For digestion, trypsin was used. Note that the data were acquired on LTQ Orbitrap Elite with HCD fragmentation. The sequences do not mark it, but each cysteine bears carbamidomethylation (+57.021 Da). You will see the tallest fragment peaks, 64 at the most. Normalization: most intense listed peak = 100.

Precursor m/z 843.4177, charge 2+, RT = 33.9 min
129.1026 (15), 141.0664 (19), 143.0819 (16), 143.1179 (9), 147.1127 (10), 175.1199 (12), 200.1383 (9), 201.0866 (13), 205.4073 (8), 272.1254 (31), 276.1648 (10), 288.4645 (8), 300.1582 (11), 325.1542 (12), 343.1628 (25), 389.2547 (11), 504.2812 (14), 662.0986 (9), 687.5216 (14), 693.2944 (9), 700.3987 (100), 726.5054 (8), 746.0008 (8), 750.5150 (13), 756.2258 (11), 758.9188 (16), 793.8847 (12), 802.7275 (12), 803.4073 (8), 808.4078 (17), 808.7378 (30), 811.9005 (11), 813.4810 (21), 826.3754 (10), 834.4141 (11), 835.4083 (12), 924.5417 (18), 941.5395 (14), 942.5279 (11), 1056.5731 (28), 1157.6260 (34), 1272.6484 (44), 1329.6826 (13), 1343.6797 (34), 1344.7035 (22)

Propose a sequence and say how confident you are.
AAEAADTDQLPVDITR [high, 99%]

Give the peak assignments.
175.1199: y_1; 276.1648: y_2; 389.2547: y_3; 504.2812: y_4; 700.3987: y_6; 813.4810: y_7; 941.5395: y_8; 1056.5731: y_9; 1157.6260: y_10; 1272.6484: y_11; 1343.6797: y_12; 143.0819: b_2; 272.1254: b_3; 343.1628: b_4; 325.1542: b_4-H2O; 834.4141: precursor-H2O²⁺; 201.0866: AE internal

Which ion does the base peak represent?
m/z 700.3987 is due to y_6, that is, the last 6 residues (PVDITR), charge 1+.

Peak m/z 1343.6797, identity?
m/z 1343.6797: y_12, the last 12 residues (ADTDQLPVDITR), charge 1+.

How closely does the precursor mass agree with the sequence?
Taking 843.4207 as the calculated m/z, the error equals -3.5 ppm.

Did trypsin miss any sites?
No, none.